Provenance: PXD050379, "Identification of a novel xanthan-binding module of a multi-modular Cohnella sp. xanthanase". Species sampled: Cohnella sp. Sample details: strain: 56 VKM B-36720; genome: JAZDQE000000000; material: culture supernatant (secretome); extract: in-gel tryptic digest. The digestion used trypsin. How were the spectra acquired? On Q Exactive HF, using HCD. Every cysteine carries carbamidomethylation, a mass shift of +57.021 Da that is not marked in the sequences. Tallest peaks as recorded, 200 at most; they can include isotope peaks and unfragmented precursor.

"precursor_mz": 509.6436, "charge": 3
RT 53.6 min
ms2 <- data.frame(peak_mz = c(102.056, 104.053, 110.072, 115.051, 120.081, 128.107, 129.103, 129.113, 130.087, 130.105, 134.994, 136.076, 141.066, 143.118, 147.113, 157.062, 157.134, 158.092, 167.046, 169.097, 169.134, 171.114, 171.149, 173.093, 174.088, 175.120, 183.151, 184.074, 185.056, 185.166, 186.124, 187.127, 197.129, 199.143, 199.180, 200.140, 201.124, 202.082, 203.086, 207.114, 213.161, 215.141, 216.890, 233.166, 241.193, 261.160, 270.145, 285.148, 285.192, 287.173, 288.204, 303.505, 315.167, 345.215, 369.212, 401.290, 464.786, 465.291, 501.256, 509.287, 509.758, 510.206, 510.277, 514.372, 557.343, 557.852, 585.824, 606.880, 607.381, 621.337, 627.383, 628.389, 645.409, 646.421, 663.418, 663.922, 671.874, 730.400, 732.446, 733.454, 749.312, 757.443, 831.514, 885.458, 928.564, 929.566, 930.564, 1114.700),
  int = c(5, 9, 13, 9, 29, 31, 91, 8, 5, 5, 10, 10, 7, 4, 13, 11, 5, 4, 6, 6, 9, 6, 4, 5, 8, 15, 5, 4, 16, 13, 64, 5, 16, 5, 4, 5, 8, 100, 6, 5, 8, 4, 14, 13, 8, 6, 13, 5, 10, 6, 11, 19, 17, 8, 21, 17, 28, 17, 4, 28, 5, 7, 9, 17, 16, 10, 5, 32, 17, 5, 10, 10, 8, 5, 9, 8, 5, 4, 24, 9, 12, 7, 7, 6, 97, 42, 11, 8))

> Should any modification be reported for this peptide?
Yes, the peptide is modified: oxidation on M10.

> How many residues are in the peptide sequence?
Residues: 14.

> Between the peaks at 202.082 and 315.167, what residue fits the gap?
Taking the difference yields 113.085, in agreement with leucine or isoleucine (L/I), residue mass 113.084.

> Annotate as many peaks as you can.
immonium M 104.053, immonium R 129.113, VA-CO internal 143.118, y1-NH3+ 158.092, PV-CO internal 169.134, VA internal 171.114, a2+ 174.088, y1+ 175.120, b2-H2O+ 184.074, b2-NH3+ 185.056, IV-CO internal 185.166, GK internal 186.124, GK internal 13C 187.127, PV internal 197.129, b2+ 202.082, b2+ 13C 203.086, IV internal 213.161, VGK internal 285.192, a3+ 287.173, y2+ 288.204, b3+ 315.167, y3+ 401.290, y8++ 464.786, y8++ 13C 465.291, y4+ 514.372, y10++ 557.343, y11++ 606.880, y11++ 13C 607.381, y12++ 663.418, y12++ 13C 663.922, y6+ 732.446, y6+ 13C 733.454, y7+ 831.514, y8+ 928.564, y8+ 13C 929.566, y8+ 13C2 930.564

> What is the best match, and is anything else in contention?
SNIVGKPVAM(+15.99)LLLR
How sure: confident, 99%

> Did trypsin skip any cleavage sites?
Zero.

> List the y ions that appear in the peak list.
y1, y2, y3, y4, y6, y7, y8, y10, y11 and y12.

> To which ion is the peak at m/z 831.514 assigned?
Ion: y7+. m/z: 831.514. Corresponds to the last 7 residues (VAMLLLR), charge 1+.

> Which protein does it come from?
Bifunctional protein FolD (folD, A0A3D9KSQ7, Cohnella phaseoli), residues 167 to 180.